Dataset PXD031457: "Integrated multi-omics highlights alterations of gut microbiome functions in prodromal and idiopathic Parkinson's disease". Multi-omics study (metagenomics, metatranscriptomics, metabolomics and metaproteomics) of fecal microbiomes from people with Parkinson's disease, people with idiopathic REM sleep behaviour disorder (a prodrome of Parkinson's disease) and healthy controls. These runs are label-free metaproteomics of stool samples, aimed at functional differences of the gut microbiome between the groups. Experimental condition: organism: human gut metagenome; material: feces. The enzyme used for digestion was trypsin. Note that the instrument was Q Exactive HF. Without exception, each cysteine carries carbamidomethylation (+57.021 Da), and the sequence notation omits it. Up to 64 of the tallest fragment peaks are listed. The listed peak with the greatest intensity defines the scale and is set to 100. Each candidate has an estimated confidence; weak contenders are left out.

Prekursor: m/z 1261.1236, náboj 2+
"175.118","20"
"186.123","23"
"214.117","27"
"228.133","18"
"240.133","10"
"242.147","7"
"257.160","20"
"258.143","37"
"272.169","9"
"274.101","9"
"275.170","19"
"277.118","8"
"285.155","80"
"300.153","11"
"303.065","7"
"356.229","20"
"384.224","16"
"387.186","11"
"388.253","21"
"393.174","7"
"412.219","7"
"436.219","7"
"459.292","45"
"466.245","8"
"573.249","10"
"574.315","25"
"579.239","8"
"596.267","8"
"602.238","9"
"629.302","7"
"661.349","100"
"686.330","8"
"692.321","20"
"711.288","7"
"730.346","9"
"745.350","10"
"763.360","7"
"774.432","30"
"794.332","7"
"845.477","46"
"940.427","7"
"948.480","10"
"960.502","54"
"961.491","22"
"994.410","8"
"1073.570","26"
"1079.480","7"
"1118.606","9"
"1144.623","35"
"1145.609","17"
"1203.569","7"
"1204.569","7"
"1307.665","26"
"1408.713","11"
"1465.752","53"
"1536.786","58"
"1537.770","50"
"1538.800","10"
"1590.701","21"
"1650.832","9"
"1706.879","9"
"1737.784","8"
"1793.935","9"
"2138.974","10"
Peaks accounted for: 661.35: y6; 285.16: b3; 1536.79: y15; 960.50: y9; 1465.75: y14; 845.48: y8; 459.29: y4; 258.14: y2-NH3; 1144.62: y11; 774.43: y7; 214.12: int NV; 1307.67: y12; 1073.57: y10; 574.32: y5; 186.12: int NV-CO; 388.25: y3; 356.23: a4; 257.16: a3; 275.17: y2; 228.13: int LN; 384.22: b4; 387.19: int DAIS; 1408.71: y13; 300.15: int AID; 274.10: int SDA; 1793.94: y18; 1706.88: y17; 596.27: b6-NH3; 393.17: int AGTY; 711.29: b7-NH3; 242.15: int LQ
Match: GLNVNDDSGIAGTYAIDAISDALQK
Match probability: 0.99
Modified residues: none; Formula: C107H173N29O41; Theoretical neutral mass: 2520.2344 Da; Matched intensity: 70%; Cleavages seen: 18 of 24; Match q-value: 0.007; Order taken from the database: G1-N3, N5-D7, G9-I10, Q24-K25